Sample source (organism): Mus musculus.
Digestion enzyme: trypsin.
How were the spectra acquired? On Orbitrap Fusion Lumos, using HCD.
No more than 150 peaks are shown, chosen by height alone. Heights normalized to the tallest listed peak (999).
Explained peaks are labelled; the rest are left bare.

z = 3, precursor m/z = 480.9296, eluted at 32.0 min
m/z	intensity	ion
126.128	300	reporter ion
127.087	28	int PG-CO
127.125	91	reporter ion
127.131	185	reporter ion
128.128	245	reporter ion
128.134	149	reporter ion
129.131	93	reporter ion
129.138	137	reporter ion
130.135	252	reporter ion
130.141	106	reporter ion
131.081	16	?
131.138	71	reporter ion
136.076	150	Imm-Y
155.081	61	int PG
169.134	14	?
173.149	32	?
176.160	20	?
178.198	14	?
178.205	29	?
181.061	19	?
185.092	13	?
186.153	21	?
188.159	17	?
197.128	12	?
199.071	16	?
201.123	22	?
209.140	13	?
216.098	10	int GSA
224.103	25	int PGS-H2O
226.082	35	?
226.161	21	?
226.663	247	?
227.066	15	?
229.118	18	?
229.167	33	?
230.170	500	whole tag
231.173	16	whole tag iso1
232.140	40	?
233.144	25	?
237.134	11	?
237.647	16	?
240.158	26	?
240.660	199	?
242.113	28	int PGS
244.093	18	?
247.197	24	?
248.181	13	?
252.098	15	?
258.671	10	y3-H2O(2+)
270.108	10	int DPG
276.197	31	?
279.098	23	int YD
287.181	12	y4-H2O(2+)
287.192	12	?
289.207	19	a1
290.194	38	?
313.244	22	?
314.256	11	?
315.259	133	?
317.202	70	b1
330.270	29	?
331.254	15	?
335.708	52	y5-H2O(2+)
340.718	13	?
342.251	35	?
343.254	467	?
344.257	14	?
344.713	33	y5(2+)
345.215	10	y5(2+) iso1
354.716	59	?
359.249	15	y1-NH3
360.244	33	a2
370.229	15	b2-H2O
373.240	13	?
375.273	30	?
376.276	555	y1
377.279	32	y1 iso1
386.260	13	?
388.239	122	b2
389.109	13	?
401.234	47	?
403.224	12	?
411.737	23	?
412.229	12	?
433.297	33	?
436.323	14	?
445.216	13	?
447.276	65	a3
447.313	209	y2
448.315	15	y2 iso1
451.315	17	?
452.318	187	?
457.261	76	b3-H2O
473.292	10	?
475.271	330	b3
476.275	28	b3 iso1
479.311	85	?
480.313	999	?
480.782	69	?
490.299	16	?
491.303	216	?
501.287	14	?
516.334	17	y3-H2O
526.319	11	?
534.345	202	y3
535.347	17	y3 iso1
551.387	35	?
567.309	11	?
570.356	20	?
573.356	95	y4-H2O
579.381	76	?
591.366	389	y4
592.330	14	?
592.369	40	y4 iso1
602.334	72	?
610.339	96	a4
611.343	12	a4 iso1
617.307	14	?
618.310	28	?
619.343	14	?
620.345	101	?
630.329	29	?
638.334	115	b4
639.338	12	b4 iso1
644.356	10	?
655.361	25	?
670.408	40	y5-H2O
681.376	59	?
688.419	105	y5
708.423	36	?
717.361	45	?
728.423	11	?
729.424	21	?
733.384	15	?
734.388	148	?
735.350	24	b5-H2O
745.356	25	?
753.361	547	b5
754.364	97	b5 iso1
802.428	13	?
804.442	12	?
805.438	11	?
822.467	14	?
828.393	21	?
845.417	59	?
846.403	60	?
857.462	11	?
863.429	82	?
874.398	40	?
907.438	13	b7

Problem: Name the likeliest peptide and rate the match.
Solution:
- [TMT6plex]-SASYDPGSAK[TMT6plex] (confidence 0.99)

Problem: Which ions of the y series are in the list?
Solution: y1, y2, y3, y4 and y5.

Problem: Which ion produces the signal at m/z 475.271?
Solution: Ion b3 is the peak at m/z 475.271: the first 3 residues (SAS), charge 1+.